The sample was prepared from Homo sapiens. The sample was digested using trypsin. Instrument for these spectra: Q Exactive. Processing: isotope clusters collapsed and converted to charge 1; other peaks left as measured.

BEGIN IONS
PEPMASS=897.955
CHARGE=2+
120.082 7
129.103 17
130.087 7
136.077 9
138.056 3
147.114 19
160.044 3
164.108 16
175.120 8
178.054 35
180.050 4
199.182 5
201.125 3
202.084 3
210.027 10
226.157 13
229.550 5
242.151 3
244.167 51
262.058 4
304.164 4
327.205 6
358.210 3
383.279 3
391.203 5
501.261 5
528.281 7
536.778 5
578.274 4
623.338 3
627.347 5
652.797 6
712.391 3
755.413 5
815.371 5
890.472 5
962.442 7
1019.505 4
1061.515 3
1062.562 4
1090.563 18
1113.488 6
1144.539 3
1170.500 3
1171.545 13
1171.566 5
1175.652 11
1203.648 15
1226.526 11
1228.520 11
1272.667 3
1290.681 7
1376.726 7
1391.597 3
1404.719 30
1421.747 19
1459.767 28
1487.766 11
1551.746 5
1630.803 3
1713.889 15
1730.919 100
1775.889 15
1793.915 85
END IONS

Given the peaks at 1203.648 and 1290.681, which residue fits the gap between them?
With a residue mass of 87.032, serine (S) matches the gap of 87.033.

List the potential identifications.
1) IIRDEQYTALSNM(ox)PK (99%)

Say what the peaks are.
[(244.167, "y2+"), (1404.719, "b12+"), (147.114, "y1+"), (1090.563, "b9+"), (129.103, "y1-H2O+"), (1203.648, "b10+"), (226.157, "y2-H2O+"), (1487.766, "b13-CH4SO+"), (1175.652, "a10+"), (136.077, "imm. Y"), (528.281, "y5-CH4SO+"), (1376.726, "a12+"), (1290.681, "b11+"), (130.087, "y1-NH3+"), (327.205, "y3-CH4SO+"), (755.413, "b6+"), (627.347, "b5+"), (501.261, "b8-H2O++"), (1551.746, "b13+"), (536.778, "b9-H2O++"), (391.203, "y3+"), (199.182, "a2+"), (1019.505, "b8+"), (1062.562, "a9+"), (1272.667, "b11-H2O+"), (1630.803, "b14-H2O+"), (383.279, "b3+")]

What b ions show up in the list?
b3, b5, b6, b8, b9, b10, b11, b12 and b13.

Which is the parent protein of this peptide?
Leucyl-cystinyl aminopeptidase (LNPEP, Q9UIQ6), residues 319 to 333.

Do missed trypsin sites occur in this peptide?
The peptide has 1, after R3.